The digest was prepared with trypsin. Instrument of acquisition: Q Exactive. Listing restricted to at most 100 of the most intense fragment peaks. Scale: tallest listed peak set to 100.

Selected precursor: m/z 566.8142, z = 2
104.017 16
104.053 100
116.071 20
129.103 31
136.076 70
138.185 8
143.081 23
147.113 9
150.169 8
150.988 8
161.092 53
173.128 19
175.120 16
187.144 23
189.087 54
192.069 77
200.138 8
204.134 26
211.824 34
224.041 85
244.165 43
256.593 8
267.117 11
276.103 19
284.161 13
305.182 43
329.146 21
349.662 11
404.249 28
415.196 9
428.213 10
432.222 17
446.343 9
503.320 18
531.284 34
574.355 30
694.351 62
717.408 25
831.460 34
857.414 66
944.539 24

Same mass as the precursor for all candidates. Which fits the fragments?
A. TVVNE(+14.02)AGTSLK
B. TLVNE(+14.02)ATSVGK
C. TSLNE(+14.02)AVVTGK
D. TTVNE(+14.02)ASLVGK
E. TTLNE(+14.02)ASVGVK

Answer: C

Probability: 0.90
Explained peaks:
129.103 y1-H2O
147.113 y1
161.092 a2
189.087 b2
204.134 y2
284.161 b3-H2O
305.182 y3
329.146 NE(+14.02)A internal
404.249 y4
428.213 NE(+14.02)AV internal
503.320 y5
574.355 y6
717.408 y7
831.460 y8
944.539 y9